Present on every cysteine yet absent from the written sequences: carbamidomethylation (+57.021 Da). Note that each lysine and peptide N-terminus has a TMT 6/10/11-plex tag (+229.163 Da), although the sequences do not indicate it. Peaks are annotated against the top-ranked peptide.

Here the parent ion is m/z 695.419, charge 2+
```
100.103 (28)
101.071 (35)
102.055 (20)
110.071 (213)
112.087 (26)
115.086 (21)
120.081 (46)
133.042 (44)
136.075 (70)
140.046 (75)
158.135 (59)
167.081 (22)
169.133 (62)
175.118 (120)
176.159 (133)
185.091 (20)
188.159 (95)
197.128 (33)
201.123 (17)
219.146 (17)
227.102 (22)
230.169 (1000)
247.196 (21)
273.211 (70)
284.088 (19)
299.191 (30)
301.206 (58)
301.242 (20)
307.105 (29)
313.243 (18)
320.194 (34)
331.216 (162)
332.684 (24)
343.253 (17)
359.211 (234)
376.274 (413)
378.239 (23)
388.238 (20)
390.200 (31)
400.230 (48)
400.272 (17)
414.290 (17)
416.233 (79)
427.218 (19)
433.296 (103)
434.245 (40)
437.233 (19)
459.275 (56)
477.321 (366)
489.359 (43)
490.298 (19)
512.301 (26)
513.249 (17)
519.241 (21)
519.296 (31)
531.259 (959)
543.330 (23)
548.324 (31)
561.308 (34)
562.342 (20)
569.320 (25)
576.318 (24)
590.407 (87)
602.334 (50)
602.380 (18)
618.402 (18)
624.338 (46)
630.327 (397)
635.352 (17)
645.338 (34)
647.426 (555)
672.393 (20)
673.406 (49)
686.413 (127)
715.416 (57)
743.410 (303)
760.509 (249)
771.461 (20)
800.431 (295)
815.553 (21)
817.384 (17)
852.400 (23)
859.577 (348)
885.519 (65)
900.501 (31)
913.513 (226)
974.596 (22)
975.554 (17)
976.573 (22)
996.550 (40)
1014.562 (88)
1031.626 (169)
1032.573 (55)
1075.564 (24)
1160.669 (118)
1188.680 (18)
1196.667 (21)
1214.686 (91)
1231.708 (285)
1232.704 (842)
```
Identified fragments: 376.274 y1, 477.321 y2, 590.407 y3, 647.426 y4, 760.509 y5, 859.577 y6, 974.596 y7, 1031.626 y8, 359.211 b1, 416.233 b2, 531.259 b3, 630.327 b4, 743.410 b5, 800.431 b6, 913.513 b7, 1014.562 b8, 513.249 b3-18, 996.550 b8-18, 331.216 a1, 388.238 a2, 602.334 a4, 715.416 a5, 885.519 a7, 686.413 parent-18^2, 102.055 Imm-E, 230.169 cleaved tag
Likeliest peptide: EGDVIGITK
Match confidence: near certain, 99%
Next best: none close
Modifications: only the fixed ones
Molecular formula: C56[13C]8H110N12[15N]2O19
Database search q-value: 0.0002
Taxon: Nematostella vectensis
Residues the ladder does not order: none

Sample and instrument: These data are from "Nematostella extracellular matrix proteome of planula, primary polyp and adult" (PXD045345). Species: Nematostella vectensis. Conditions of this sample: material: decellularized mesoglea (extracellular matrix). Proteins were subjected to digestion with trypsin. Source instrument: Q Exactive.